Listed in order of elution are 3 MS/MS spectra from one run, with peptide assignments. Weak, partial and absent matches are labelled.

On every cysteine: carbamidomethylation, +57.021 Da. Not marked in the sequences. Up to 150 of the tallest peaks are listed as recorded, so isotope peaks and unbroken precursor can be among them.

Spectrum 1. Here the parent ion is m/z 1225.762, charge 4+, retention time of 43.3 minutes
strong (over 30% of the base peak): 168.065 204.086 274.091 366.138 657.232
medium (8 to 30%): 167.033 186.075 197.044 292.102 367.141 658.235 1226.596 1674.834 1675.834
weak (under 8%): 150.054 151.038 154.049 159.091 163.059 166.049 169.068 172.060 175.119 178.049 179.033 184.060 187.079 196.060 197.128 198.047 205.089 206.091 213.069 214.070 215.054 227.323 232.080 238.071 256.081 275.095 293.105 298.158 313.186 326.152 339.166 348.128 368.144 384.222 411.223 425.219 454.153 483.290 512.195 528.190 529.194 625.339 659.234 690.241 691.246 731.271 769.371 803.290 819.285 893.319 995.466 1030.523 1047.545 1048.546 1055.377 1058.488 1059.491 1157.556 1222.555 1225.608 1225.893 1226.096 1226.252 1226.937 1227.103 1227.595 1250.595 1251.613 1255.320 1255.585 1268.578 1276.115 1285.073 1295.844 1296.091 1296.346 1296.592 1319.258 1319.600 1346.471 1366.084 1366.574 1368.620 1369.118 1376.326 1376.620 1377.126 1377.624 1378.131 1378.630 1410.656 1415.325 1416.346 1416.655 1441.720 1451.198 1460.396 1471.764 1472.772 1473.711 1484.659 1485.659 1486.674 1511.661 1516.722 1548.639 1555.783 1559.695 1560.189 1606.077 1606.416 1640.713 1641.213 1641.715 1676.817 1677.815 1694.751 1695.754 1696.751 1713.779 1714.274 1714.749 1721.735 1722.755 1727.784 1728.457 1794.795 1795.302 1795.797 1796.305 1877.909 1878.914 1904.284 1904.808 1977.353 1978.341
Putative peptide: not identified

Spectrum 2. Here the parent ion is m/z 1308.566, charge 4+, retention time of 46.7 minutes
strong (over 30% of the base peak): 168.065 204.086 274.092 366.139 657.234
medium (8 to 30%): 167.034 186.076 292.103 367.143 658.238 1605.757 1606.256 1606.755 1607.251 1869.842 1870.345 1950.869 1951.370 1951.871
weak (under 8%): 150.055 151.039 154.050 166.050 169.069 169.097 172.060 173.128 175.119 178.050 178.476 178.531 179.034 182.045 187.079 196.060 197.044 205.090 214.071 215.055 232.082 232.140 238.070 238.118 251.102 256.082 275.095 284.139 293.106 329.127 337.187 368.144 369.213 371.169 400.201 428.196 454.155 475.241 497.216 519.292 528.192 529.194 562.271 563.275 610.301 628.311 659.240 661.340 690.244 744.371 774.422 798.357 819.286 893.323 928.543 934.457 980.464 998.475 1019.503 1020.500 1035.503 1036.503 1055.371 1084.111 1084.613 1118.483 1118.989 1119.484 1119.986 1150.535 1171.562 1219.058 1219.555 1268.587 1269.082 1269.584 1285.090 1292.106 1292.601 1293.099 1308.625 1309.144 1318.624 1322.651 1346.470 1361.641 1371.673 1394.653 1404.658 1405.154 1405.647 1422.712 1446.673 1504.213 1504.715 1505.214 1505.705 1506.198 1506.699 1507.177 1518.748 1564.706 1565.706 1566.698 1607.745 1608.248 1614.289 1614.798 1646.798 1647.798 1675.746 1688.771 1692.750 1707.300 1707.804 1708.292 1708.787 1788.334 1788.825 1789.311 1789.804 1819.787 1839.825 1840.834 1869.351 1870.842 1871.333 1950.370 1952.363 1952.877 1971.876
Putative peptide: SIPACVPWSPYLFQPNDTCIVSGWGR carrying about 2223 Da of N-glycan of unsettled composition, taking the precursor as the M+1 isotope peak, fairly high, 90%
Explained peaks: 168.07 [HexNAc-2H2O oxonium]; 169.07 [HexNAc-2H2O oxonium isotope]; 169.10 [int(PA)]; 173.13 [a2+]; 175.12 [y1+]; 186.08 [HexNAc-H2O oxonium]; 187.08 [HexNAc-H2O oxonium isotope]; 204.09 [HexNAc oxonium]; 205.09 [HexNAc oxonium isotope]; 232.14 [y2+]; 284.14 [int(PW)]; 329.13 [int(PAC)]; 366.14 [HexHexNAc oxonium]; 367.14 [HexHexNAc oxonium isotope]; 368.14 [HexHexNAc oxonium 2nd isotope]; 371.17 [int(PWS)]; 428.20 [int(PACV)]; 475.24 [y4+]; 528.19 [Hex2HexNAc oxonium]; 529.19 [Hex2HexNAc oxonium isotope]; 562.27 [y5+]; 563.28 [y5+ isotope]; 610.30 [b6-H2O+]; 628.31 [b6+]; 661.34 [y6+]; 744.37 [int(PWSPYL)]; 774.42 [y7+]; 934.46 [y8+]; 980.46 [b9-H2O+]; 998.48 [b9+]; 1035.50 [y9+]; 1036.50 [y9+ isotope]; 1150.54 [y10+]; 1371.67 [b12+]; 1504.21 [Y0++]; 1504.72 [Y0++ isotope]; 1505.21 [Y0++ 2nd isotope]; 1505.71 [Y0++ 3rd isotope]; 1605.76 [Y1++]; 1606.26 [Y1++ isotope]; 1606.76 [Y1++ 2nd isotope]; 1607.25 [Y1++ 3rd isotope]; 1646.80 [b14+]; 1647.80 [b14+ isotope]; 1707.30 [Y2++]; 1707.80 [Y2++ isotope]; 1708.29 [Y2++ 2nd isotope]; 1708.79 [Y2++ 3rd isotope]; 1869.35 [Y4++]; 1869.84 [Y4++ isotope]; 1870.35 [Y4++ 2nd isotope]; 1870.84 [Y4++ 3rd isotope]; 1950.37 [Y5++]; 1950.87 [Y5++ isotope]; 1951.37 [Y5++ 2nd isotope]; 1951.87 [Y5++ 3rd isotope]

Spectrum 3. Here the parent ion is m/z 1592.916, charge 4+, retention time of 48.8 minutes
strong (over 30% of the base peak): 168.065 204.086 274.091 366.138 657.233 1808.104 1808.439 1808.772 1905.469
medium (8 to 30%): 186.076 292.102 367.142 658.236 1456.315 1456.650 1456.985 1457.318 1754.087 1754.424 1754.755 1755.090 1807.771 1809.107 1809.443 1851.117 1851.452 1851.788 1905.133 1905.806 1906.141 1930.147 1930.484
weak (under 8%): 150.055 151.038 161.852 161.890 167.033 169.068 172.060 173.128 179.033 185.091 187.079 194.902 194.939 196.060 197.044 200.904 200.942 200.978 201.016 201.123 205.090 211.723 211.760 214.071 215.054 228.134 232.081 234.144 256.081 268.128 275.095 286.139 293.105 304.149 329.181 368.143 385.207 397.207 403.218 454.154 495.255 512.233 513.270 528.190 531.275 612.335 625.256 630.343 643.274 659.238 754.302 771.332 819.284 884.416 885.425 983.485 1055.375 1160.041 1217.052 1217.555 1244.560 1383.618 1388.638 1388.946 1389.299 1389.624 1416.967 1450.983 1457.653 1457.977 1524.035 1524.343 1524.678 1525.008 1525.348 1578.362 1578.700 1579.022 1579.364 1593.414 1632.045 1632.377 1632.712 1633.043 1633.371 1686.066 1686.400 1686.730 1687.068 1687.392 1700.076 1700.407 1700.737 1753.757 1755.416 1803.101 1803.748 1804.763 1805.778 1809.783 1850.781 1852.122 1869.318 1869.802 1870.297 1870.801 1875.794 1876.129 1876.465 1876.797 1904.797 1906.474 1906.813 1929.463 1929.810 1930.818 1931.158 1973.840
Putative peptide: TTTVQVPMMHQMEQYYHLVDMELN[+2204.7724]CTVLQMDYSK, fairly high, 90%
Explained intensity: 47%
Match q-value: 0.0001
Order taken from the database: P7-D20, M21-N24, C25-T26, S33-K34
Explained peaks: 168.07 [HexNAc-2H2O oxonium]; 169.07 [HexNAc-2H2O oxonium isotope]; 173.13 [int(TV-CO)]; 185.09 [b2-H2O+]; 186.08 [HexNAc-H2O oxonium]; 187.08 [HexNAc-H2O oxonium isotope]; 201.12 [int(TV)]; 204.09 [HexNAc oxonium]; 205.09 [HexNAc oxonium isotope]; 228.13 [int(VQ)]; 234.14 [y2+]; 274.09 [NeuAc-H2O oxonium]; 275.10 [NeuAc-H2O oxonium isotope]; 286.14 [b3-H2O+]; 292.10 [NeuAc oxonium]; 293.11 [NeuAc oxonium isotope]; 304.15 [b3+]; 329.18 [int(TVQ)]; 366.14 [HexHexNAc oxonium]; 367.14 [HexHexNAc oxonium isotope]; 368.14 [HexHexNAc oxonium 2nd isotope]; 385.21 [b4-H2O+]; 397.21 [y3+]; 403.22 [b4+]; 512.23 [y4+]; 513.27 [b5-H2O+]; 528.19 [Hex2HexNAc oxonium]; 531.28 [b5+]; 612.34 [b6-H2O+]; 625.26 [int(PMMHQ)]; 630.34 [b6+]; 643.27 [y5+]; 657.23 [HexHexNAcNeuAc oxonium]; 658.24 [HexHexNAcNeuAc oxonium isotope]; 659.24 [HexHexNAcNeuAc oxonium 2nd isotope]; 754.30 [y6-NH3+]; 771.33 [y6+]; 884.42 [y7+]; 885.43 [y7+ isotope]; 983.49 [y8+]; 1217.05 [b20++]; 1217.56 [b20++ isotope]; 1244.56 [y10+]; 1456.32 [Y1+++]; 1456.65 [Y1+++ isotope]; 1456.99 [Y1+++ 2nd isotope]; 1457.32 [Y1+++ 3rd isotope]; 1632.05 [Y4+++]; 1632.38 [Y4+++ isotope]; 1632.71 [Y4+++ 2nd isotope]; 1633.04 [Y4+++ 3rd isotope]

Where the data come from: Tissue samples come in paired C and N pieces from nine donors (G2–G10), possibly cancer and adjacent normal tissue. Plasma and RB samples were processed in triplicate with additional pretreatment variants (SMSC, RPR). Experimental condition: material: plasma. Proteolysis: trypsin. Fragmentation by HCD.